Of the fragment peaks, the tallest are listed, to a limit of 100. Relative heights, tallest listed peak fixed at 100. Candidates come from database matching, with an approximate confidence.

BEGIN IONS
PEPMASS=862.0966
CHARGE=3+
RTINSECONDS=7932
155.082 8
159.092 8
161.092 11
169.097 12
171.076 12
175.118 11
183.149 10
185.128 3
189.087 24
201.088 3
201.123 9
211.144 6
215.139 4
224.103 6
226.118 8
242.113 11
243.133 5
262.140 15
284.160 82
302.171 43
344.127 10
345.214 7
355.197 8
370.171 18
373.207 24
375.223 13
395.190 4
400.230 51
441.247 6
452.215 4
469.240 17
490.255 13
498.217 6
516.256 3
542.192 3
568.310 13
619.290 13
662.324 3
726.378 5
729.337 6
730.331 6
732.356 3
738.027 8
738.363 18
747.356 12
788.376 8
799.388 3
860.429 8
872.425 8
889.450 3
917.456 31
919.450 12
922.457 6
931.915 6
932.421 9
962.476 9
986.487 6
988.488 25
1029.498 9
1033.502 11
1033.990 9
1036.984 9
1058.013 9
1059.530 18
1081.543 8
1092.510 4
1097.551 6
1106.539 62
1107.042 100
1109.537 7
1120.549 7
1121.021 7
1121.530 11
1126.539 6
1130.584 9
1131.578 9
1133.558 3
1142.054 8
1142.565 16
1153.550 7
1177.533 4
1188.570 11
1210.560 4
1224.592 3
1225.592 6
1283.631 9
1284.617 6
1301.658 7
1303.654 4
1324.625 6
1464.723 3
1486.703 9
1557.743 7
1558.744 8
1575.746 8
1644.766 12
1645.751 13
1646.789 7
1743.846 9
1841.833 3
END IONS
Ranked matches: unidentified
Precursor neutral mass: 2583.268 Da

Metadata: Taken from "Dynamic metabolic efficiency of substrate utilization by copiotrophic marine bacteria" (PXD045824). Species in the dataset: Alteromonas macleodii and Ruegeria pomeroyi DSS-3. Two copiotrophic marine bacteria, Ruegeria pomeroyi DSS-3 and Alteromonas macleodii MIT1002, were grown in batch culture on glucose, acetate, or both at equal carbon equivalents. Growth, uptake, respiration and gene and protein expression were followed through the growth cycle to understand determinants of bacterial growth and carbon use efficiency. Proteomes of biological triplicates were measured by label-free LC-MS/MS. Sample conditions: strain: DSS-3; material: cells; medium: acetate. The proteins were cleaved with trypsin. Data acquired on Orbitrap Fusion.